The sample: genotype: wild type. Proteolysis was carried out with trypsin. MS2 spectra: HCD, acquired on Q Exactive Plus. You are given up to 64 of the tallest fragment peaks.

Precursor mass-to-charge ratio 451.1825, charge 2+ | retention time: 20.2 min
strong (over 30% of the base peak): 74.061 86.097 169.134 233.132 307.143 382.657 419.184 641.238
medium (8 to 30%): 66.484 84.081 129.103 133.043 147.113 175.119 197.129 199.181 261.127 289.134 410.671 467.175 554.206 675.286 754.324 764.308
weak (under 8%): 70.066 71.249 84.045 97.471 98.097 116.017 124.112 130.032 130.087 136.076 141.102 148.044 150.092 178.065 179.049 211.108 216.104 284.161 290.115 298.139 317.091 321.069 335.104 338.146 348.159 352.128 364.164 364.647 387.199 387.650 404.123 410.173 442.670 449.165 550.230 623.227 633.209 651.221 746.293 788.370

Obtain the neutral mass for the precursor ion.
Evaluating 2 × (m/z − 1.00728) gives 900.350 Da.

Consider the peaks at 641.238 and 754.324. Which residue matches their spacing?
The step is 113.086; leucine or isoleucine (L/I) has residue mass 113.084 and matches it.

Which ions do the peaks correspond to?
mz,ion
147.11,y1
307.14,y2
467.18,y3
554.21,y4
641.24,y5
754.32,y6
261.13,b2
348.16,b3
129.10,y1-H2O
130.09,y1-NH3
289.13,y2-H2O
290.12,y2-NH3
449.17,y3-H2O
623.23,y5-H2O
197.13,b2-CH4SO
284.16,b3-CH4SO
233.13,a2
419.18,parent-CH4SO 2+
442.67,parent-NH3 2+
317.09,int. SSC[+57.0215]-H2O
321.07,int. C[+57.0215]C[+57.0215]
335.10,int. SSC[+57.0215]
84.08,Imm-K-NH3
86.10,Imm-L/I
133.04,Imm-C(cam)

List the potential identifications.
* M[+15.9949]LSSC[+57.0215]C[+57.0215]K [high]

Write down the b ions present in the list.
b2 and b3.

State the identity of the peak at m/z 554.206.
The peak at m/z 554.206 comes from y4, that is, the last 4 residues (SCCK), charge 1+.

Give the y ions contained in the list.
y1, y2, y3, y4, y5 and y6.

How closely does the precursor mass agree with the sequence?
The calculated m/z equals 451.1824; accordingly, the error equals +0.1 ppm.